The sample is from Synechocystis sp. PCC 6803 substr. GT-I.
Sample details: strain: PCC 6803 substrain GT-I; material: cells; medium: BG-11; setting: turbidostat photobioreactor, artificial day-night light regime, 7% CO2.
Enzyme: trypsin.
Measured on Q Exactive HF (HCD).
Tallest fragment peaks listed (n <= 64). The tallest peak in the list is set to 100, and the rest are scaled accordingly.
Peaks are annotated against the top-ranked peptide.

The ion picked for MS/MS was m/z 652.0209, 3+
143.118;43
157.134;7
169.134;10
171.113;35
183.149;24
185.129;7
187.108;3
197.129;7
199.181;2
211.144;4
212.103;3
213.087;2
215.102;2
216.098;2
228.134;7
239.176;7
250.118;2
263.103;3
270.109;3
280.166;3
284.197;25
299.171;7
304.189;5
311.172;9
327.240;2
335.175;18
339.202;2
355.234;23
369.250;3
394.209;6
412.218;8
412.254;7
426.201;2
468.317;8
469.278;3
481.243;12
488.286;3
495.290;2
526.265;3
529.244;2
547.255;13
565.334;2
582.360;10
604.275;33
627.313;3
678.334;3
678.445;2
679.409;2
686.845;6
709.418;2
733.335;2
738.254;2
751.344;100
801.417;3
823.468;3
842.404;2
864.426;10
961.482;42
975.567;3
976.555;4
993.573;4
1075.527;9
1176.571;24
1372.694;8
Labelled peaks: 335.175 y3, 547.255 y5, 604.275 y6, 751.344 y7, 864.426 y8, 961.482 y9, 481.243 y9^2+, 1075.527 y10, 1176.571 y11, 1372.694 y13, 686.845 y13^2+, 171.113 b2, 284.197 b3, 355.234 b4, 468.317 b5, 582.360 b6, 679.409 b7, 993.573 b10, 529.244 y5-H2O, 733.335 y7-H2O, 678.334 y13-NH3^2+, 565.334 b6-NH3, 975.567 b10-H2O, 976.555 b10-NH3, 143.118 a2, 327.240 a4, 157.134 internal LA-CO, 169.134 internal PV-CO, 183.149 internal PI-CO, 185.129 internal LA, 197.129 internal PV, 211.144 internal PI, 212.103 internal NP, 213.087 internal PD, 216.098 internal TN, 228.134 internal IN, 270.109 internal GPD, 299.171 internal AIN, 311.172 internal NPV, 412.218 internal NPVT, 412.254 internal LAIN, 627.313 internal PIFGPD
Call: AVLAINPVTNPIFGPDGMK
Match confidence: secure, 99%
Modifications: none
Formula: C89H144N22O25S
Monoisotopic mass: 1953.0394 Da
Precursor mass error: +0.8 ppm
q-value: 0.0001
Neutral mass: 1953.041 Da